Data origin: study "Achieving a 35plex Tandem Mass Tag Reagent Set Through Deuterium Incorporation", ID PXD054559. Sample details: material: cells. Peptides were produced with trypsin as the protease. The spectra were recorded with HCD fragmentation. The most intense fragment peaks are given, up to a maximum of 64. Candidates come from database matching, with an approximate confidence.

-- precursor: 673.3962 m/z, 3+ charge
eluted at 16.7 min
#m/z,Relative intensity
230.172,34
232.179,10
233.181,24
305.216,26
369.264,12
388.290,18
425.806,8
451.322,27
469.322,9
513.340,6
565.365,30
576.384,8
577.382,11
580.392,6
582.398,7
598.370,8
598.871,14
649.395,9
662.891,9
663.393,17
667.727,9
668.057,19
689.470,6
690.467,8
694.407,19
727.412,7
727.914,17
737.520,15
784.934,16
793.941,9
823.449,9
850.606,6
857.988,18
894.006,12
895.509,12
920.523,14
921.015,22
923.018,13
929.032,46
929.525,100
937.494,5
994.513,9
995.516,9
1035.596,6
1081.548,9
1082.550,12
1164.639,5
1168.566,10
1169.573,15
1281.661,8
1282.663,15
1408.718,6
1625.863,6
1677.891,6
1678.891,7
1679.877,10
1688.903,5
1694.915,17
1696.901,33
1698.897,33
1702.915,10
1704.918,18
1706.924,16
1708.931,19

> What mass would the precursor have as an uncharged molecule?
Multiplying (m/z − 1.00728) by 3 gives a neutral mass of 2017.167 Da.

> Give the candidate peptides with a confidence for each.
1) (tmtpro)-K(tmtpro)LSSGNEENK(tmtpro) [99%]

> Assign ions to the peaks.
* 305.22 = tag ion
* 369.26 = b1++
* 425.81 = b2++
* 451.32 = y1+
* 469.32 = b3++
* 565.37 = y2+
* 598.37 = b6++
* 662.89 = b7++
* 667.73 = parent-NH3+++
* 668.06 = parent-NH3+++ isotope
* 694.41 = y3+
* 727.41 = b8++
* 737.52 = b1+
* 823.45 = y4+
* 850.61 = b2+
* 937.49 = y5+
* 994.51 = y6+
* 995.52 = y6+ isotope
* 1081.55 = y7+
* 1281.66 = y9+

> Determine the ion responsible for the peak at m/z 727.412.
That's b8++ at m/z 727.412, in other words the first 8 residues (KLSSGNEE), charge 2+.

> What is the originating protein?
Cysteine and histidine-rich domain-containing protein 1 (CHORDC1, Q9UHD1), residues 134 to 143.

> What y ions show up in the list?
y1, y2, y3, y4, y5, y6, y7 and y9.